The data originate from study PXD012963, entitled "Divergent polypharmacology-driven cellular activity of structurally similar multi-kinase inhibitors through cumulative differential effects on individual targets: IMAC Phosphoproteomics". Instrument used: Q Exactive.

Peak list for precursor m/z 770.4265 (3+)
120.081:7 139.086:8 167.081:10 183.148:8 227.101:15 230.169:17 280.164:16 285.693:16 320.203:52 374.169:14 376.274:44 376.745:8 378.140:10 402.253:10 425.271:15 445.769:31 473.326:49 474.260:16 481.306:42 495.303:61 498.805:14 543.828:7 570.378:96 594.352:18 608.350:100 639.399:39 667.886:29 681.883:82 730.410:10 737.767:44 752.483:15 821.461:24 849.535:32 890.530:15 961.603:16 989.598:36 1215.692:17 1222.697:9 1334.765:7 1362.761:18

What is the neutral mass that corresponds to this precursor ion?
The m/z less the proton mass (1.00728), all multiplied by 3, is 2308.258 Da.

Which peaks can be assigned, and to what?
imm(F) 120.08, internal PE 227.10, whole tag 230.17, y3++ 285.69, y4-H3PO4++ 320.20, internal PEF 374.17, y1 376.27, y5-H3PO4++ 376.75, internal PLS(+79.97) 378.14, b3++ 402.25, y6-H3PO4++ 425.27, b4++ 445.77, y2 473.33, y6++ 474.26, b5++ 495.30, y7-H3PO4++ 498.81, b6++ 543.83, y3 570.38, b7++ 608.35, y4-H3PO4 639.40, b8++ 681.88, b9++ 730.41, p-H3PO4+++ 737.77, y5-H3PO4 752.48, b11-H3PO4++ 821.46, y6-H3PO4 849.54, b4 890.53, a5 961.60, b5 989.60, b7 1215.69, y9-H3PO4 1222.70, a8 1334.77, b8 1362.76

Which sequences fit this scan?
(+229.16)-SK(+229.16)ESVPEFPLS(+79.97)PPK(+229.16) [99%]

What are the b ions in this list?
b3, b4, b5, b6, b7, b8 and b9.

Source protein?
Stathmin (STMN1, P16949), residues 28 to 41.

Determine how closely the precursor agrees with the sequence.
The error is -4.8 ppm, given a calculated m/z of 770.4302.

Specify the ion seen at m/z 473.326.
m/z 473.326: y2, the last 2 residues (PK), charge 1+.